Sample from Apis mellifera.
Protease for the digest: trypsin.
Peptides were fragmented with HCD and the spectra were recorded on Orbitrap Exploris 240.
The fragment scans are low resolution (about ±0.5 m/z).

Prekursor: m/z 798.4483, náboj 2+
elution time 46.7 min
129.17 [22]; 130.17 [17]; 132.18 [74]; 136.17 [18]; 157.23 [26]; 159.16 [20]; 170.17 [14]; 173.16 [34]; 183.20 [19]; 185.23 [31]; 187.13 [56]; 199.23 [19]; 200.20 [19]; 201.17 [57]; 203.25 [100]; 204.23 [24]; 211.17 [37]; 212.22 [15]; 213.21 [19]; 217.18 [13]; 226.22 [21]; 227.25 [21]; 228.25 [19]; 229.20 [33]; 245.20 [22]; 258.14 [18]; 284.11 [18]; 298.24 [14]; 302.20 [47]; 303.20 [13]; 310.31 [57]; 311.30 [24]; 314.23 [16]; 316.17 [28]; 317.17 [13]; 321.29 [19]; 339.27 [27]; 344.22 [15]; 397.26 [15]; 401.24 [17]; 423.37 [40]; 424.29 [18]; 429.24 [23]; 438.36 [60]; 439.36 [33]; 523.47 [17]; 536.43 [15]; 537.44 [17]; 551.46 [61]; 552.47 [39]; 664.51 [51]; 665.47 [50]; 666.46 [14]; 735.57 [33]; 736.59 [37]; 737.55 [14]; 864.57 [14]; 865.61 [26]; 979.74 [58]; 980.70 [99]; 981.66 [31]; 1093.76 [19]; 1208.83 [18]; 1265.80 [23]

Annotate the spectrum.
y(1) +L: 132.18
y(2) +A: 203.25
b(2) +KP: 226.22
b(3) +L: 339.27
b(4) +V: 438.36
b(5) +I: 551.46
b(6) +I: 664.51
b(7) +A: 735.57
b(8) +E: 864.57
b(9) +D: 979.74
y(2)-18: 185.23
y(3)-18: 314.23
b(3)-18: 321.29
a(5): 523.47

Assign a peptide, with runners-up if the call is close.
1) KPLVIIAEDIDGEAL | high, 99%

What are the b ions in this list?
b2, b3, b4, b5, b6, b7, b8 and b9.

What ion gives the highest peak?
The peak at m/z 203.25 is y(2): the last 2 residues (AL), charge 1+.